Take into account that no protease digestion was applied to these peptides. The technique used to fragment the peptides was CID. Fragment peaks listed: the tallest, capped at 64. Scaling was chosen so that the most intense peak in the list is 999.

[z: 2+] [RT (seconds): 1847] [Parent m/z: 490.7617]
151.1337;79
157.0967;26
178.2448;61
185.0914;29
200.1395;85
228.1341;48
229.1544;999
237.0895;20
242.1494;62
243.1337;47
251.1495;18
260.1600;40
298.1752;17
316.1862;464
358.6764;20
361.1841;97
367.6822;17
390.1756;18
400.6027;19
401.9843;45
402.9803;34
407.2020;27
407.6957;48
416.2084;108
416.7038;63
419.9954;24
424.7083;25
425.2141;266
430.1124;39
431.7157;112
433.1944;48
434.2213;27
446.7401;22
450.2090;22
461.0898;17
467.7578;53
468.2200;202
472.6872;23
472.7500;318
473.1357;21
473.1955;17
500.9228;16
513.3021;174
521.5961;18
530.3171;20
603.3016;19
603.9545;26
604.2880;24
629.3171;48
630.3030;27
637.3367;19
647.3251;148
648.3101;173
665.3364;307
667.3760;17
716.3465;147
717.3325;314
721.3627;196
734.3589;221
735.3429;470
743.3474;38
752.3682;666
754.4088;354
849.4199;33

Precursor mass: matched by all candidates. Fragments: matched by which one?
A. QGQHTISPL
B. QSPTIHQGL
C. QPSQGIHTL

Answer: A
Number of matched b and y ions: 8 for A, 2 for B and 3 for C.

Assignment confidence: high
Annotated peaks:
229.1544,y2
316.1862,y3
530.3171,y5
667.3760,y6
665.3364,b6
752.3682,b7
849.4199,b8
425.2141,b8(2+)
298.1752,y3-H2O
433.1944,b4-H2O
647.3251,b6-H2O
648.3101,b6-NH3
734.3589,b7-H2O
735.3429,b7-NH3
367.6822,b7-H2O(2+)
416.2084,b8-H2O(2+)
416.7038,b8-NH3(2+)
637.3367,a6
157.0967,SP-CO internal
185.0914,SP internal